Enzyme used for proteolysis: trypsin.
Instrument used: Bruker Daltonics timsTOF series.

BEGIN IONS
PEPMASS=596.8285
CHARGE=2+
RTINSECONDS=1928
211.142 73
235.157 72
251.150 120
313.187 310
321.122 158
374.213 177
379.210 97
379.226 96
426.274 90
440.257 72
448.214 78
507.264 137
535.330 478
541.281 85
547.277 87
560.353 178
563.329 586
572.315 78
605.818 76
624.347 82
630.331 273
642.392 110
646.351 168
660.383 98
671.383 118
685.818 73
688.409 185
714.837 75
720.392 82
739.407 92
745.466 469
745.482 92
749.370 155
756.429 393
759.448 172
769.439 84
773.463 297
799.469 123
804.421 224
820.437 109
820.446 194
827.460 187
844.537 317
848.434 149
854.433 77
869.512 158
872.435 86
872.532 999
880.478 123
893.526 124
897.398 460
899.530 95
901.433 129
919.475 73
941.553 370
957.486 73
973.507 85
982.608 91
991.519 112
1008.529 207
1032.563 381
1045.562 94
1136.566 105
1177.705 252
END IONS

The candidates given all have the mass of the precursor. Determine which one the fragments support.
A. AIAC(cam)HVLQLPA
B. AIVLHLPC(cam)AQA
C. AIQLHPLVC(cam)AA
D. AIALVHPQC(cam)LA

Final answer: C, AIQLHPLVC(cam)AA.

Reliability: 0.99
Assigned peaks: 321.122: y3 | 630.331: y6 | 880.478: y8 | 1008.529: y9 | 313.187: b3 | 426.274: b4 | 563.329: b5 | 660.383: b6 | 773.463: b7 | 872.532: b8 | 1032.563: b9 | 745.466: a7 | 844.537: a8 | 379.210: int(QLH) | 541.281: int(PLVC(cam)A)